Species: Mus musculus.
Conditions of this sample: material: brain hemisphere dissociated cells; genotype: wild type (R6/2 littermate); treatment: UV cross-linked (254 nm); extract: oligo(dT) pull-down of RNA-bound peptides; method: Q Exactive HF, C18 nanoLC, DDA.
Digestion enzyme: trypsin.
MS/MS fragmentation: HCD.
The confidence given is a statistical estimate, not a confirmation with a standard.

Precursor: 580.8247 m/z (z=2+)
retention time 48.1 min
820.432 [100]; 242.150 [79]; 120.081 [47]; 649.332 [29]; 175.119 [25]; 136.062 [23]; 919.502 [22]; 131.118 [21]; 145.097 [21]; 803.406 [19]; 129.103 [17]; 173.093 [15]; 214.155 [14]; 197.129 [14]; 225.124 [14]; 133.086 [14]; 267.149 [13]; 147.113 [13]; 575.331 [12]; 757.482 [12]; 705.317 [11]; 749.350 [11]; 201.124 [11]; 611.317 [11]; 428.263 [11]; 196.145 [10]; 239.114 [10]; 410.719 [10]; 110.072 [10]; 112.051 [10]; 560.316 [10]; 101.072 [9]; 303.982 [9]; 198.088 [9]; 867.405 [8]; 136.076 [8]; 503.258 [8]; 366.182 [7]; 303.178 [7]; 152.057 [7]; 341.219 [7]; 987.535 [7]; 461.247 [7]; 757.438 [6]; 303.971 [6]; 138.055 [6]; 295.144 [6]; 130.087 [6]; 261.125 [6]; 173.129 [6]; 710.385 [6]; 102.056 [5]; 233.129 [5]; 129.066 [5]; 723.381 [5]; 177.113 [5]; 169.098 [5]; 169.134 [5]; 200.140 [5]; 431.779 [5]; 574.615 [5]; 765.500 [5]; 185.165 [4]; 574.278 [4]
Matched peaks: 175.12 is y1, 461.25 is y5, 560.32 is y6, 723.38 is y7, 820.43 is y8, 410.72 is y8(2+), 919.50 is y9, 242.15 is b2, 341.22 is b3, 803.41 is y8-17, 225.12 is b2-17, 214.16 is a2, 101.07 is Imm-Q, 136.08 is Imm-Y
Proposed sequence: LQVPYVGASAR
Confidence: 99%
Elemental formula: C52H85N15O15
Calculated monoisotopic mass: 1159.6350 Da
Cleavages seen: 6 of 10
Source protein: Adenine nucleotide translocase lysine N-methyltransferase (Antkmt, Q501J2)